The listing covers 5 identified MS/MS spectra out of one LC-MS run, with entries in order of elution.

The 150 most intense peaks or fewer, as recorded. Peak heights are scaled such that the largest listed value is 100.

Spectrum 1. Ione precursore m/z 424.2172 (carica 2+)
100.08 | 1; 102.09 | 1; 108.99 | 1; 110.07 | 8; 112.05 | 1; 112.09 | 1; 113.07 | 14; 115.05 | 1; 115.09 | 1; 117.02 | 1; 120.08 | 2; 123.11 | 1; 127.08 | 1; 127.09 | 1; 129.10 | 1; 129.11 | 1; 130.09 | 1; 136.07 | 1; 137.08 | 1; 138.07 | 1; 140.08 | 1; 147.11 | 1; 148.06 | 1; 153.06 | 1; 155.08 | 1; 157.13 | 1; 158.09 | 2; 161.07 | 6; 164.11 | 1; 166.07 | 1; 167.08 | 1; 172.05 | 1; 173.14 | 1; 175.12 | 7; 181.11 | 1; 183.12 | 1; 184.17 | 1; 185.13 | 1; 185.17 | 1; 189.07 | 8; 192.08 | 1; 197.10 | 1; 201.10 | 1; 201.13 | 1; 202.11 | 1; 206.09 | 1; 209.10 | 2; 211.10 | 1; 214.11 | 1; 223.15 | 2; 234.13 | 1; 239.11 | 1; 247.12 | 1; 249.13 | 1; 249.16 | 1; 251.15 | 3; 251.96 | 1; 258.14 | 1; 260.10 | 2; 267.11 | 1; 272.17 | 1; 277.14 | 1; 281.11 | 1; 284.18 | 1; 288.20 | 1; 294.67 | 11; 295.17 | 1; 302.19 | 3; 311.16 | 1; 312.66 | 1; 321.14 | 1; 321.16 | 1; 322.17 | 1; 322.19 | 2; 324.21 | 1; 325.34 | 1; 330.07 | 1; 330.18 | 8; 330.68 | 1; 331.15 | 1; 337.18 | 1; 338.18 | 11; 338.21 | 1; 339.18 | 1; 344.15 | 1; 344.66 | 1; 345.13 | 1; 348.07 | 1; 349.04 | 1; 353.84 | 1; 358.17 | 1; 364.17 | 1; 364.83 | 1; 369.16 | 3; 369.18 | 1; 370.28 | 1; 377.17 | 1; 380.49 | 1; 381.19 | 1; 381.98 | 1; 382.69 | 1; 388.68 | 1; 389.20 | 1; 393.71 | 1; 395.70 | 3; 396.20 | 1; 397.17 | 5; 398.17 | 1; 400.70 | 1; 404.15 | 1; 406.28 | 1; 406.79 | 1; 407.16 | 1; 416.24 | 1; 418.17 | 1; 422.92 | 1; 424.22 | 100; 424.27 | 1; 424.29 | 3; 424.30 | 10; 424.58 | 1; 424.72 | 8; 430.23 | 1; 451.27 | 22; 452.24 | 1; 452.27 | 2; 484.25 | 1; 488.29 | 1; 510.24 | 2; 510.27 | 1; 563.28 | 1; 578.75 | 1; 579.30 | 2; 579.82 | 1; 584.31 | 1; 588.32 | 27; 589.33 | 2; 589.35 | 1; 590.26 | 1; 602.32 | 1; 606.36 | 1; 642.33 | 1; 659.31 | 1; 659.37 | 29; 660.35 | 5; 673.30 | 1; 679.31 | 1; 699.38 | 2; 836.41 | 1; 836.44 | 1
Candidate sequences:
1) GMAHLYR | high
Modified residues: none
Ion assignments: 175.12 is y1, 338.18 is y2, 451.27 is y3, 588.32 is y4, 294.67 is y4^2+, 659.37 is y5, 395.70 is y6^2+, 189.07 is b2, 260.10 is b3, 397.17 is b4, 510.24 is b5, 673.30 is b6, 158.09 is y1-NH3, 642.33 is y5-NH3, 161.07 is a2, 424.22 is parent^2+, 181.11 is int(AH-CO), 209.10 is int(AH), 223.15 is int(HL-CO), 251.15 is int(HL), 322.19 is int(AHL), 110.07 is Imm-H, 112.09 is Imm-R-NH3, 129.11 is Imm-R, 136.07 is Imm-Y, 295.17 is y4^2+ isotope, 398.17 is b4 isotope, 452.27 is y3 isotope, 589.33 is y4 isotope

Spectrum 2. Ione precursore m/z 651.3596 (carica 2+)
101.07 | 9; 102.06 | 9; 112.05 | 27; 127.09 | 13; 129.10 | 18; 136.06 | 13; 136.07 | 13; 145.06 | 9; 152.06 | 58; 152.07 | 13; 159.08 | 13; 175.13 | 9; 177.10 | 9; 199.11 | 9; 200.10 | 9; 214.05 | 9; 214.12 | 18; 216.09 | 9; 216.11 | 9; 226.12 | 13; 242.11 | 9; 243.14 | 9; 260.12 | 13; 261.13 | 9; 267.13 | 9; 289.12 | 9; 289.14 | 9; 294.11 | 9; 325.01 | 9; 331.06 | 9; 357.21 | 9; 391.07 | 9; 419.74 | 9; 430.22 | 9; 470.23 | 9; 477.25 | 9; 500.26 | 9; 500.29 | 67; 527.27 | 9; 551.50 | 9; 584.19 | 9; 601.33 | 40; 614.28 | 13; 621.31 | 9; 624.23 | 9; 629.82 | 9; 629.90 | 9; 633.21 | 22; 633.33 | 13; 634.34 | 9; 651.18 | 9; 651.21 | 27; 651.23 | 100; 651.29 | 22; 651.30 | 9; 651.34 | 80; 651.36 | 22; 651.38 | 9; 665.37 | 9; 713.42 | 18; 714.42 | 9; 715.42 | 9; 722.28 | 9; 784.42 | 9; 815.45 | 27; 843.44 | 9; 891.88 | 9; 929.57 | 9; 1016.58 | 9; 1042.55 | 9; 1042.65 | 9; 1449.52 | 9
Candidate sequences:
1) TGTLNTLTPQQK | fairly high
Modified residues: none
Ion assignments: 500.29 is y4, 601.33 is y5, 815.45 is y7, 159.08 is b2, 260.12 is b3, 242.11 is b3-H2O, 470.23 is b5-NH3, 784.42 is b8-H2O, 651.36 is parent^2+, 101.07 is Imm-Q

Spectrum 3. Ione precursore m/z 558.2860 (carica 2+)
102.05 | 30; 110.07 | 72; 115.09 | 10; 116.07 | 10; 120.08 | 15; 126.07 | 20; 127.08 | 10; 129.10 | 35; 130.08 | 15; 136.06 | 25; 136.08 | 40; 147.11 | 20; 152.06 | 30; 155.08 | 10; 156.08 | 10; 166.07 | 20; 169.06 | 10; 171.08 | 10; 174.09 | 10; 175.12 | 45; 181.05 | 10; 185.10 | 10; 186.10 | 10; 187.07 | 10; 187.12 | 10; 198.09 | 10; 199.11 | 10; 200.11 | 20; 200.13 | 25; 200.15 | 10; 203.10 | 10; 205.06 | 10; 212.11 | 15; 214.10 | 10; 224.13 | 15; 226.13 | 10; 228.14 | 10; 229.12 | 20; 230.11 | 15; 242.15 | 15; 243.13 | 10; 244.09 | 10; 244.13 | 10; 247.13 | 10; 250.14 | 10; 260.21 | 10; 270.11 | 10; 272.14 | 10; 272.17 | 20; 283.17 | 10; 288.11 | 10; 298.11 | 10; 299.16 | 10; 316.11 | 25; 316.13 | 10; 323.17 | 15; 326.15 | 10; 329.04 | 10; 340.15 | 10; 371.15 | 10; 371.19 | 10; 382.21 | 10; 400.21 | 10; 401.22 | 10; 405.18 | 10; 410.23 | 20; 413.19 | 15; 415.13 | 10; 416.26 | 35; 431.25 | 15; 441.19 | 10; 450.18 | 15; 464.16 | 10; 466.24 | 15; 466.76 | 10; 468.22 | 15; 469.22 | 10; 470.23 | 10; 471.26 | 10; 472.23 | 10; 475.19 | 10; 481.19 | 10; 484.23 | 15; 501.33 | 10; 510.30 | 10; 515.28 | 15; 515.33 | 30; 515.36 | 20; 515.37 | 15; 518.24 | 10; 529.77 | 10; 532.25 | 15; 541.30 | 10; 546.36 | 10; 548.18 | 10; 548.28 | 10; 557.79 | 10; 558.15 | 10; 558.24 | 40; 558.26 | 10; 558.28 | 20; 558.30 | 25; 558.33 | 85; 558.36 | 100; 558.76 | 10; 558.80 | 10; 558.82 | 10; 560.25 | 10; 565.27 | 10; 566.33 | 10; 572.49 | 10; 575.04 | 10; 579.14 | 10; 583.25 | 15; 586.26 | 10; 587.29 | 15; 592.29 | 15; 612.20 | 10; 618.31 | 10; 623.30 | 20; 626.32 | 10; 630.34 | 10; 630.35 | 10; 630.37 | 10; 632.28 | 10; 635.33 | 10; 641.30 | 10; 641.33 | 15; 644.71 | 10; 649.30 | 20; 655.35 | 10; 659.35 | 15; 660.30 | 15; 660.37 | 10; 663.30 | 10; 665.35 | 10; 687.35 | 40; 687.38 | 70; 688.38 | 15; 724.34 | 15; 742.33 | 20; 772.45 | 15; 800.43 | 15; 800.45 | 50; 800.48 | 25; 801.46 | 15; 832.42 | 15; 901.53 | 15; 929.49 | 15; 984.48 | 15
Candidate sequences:
1) EGELGDVAVAR | high
Modified residues: none
Ion assignments: 175.12 is y1, 416.26 is y4, 515.33 is y5, 630.35 is y6, 687.38 is y7, 800.45 is y8, 929.49 is y9, 187.07 is b2, 316.11 is b3, 169.06 is b2-H2O, 102.05 is a1, 688.38 is y7 isotope, 801.46 is y8 isotope

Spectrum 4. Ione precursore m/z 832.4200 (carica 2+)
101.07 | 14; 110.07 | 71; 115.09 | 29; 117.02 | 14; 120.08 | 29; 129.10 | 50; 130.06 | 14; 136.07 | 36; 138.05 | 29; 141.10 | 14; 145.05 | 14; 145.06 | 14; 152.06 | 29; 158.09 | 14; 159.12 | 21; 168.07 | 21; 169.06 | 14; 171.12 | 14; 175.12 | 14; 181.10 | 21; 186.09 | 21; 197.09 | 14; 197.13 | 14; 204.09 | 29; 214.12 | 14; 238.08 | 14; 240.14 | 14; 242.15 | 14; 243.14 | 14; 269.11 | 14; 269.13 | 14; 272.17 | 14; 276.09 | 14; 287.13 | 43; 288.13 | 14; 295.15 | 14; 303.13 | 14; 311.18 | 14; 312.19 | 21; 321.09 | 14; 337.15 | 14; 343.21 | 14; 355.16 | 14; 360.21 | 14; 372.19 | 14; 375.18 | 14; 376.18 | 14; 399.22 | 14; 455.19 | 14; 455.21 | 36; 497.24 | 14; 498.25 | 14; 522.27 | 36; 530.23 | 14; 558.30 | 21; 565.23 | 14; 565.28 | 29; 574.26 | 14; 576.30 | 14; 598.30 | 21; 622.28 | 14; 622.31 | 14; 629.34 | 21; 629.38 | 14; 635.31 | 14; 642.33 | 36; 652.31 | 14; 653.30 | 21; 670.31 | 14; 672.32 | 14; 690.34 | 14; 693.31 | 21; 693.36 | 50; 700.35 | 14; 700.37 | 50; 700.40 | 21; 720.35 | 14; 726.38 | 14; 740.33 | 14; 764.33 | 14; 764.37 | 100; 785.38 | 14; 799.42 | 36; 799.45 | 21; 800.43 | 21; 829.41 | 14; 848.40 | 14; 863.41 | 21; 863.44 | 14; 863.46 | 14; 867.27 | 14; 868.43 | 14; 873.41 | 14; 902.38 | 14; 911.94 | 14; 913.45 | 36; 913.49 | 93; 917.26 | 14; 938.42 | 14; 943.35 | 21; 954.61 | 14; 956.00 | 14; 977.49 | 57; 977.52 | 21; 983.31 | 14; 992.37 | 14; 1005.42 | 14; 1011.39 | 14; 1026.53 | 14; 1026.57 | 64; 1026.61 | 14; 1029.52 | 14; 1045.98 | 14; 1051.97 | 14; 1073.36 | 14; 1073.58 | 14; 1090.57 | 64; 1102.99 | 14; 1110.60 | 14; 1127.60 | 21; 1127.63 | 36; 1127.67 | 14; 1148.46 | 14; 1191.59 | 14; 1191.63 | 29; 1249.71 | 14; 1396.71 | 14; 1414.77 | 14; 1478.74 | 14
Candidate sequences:
1) GQTWTLNVAAGTAM[Oxidation]AR | high
Modified residues: oxidation on M14
Ion assignments: 175.12 is y1, 565.28 is y5, 622.31 is y6, 764.37 is y8, 863.44 is y9, 977.49 is y10, 1090.57 is y11, 1191.63 is y12, 1478.74 is y14, 186.09 is b2, 574.26 is b5, 558.30 is y6-CH4SO, 629.34 is y7-CH4SO, 799.45 is y9-CH4SO, 913.49 is y10-CH4SO, 1026.57 is y11-CH4SO, 1127.63 is y12-CH4SO, 169.06 is b2-NH3, 269.13 is b3-H2O, 455.21 is b4-H2O, 670.31 is b6-NH3, 158.09 is a2

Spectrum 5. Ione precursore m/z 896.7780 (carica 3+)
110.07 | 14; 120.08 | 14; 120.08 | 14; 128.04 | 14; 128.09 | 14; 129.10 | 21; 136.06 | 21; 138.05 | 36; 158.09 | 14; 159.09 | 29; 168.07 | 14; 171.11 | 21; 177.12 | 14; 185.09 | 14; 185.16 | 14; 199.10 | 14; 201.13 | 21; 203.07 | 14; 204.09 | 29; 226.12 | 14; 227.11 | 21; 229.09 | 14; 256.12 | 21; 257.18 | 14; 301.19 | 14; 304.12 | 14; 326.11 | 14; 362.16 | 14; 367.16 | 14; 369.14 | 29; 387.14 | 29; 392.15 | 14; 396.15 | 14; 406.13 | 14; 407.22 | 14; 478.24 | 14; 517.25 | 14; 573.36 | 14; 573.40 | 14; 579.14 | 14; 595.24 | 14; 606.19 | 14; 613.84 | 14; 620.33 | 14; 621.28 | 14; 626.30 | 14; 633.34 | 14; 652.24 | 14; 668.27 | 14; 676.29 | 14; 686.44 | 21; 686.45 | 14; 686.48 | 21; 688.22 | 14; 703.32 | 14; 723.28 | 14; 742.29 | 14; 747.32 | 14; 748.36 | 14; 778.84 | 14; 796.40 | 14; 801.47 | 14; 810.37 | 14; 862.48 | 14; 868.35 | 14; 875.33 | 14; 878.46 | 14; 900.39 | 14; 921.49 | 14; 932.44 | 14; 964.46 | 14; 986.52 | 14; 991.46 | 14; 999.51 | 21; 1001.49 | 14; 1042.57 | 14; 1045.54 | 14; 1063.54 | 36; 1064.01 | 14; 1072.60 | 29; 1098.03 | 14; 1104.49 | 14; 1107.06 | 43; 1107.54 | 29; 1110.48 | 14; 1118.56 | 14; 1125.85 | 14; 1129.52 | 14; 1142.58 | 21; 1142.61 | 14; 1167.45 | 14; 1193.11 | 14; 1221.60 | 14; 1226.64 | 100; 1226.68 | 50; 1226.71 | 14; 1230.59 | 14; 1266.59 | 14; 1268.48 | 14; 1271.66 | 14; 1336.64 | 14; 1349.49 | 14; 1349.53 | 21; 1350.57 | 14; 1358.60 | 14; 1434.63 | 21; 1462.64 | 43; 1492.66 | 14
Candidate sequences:
1) DSTTASQSDANRDLPGPSSDLATLIR | fairly high
Modified residues: none | Protein match: Peroxidase (A0A803QJ77)
Ion assignments: 573.36 is y5, 686.45 is y6, 801.47 is y7, 1072.60 is y10, 1226.68 is y12, 613.84 is y12^2+, 999.51 is y19^2+, 1063.54 is y20^2+, 1107.06 is y21^2+, 1142.58 is y22^2+, 1193.11 is y23^2+, 203.07 is b2, 304.12 is b3, 1349.53 is b13, 1462.64 is b14, 158.09 is y1-NH3, 387.14 is b4-H2O, 875.33 is b9-H2O

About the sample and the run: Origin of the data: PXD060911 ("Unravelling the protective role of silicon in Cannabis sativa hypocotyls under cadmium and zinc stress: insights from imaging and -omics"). The biological source of the sample is Cannabis sativa. The study asks how cadmium and zinc stress affect bast fibre formation in young hemp hypocotyls, and whether silicon protects against them. Plants were grown as control, silicon alone, cadmium, cadmium plus silicon, zinc, and zinc plus silicon, with 4 biological replicates each. Hypocotyl cell wall proteins were extracted in fractions and analysed by proteomics alongside microscopy. Protease used: trypsin. Fragment spectra were generated by CID and measured on TripleTOF 6600.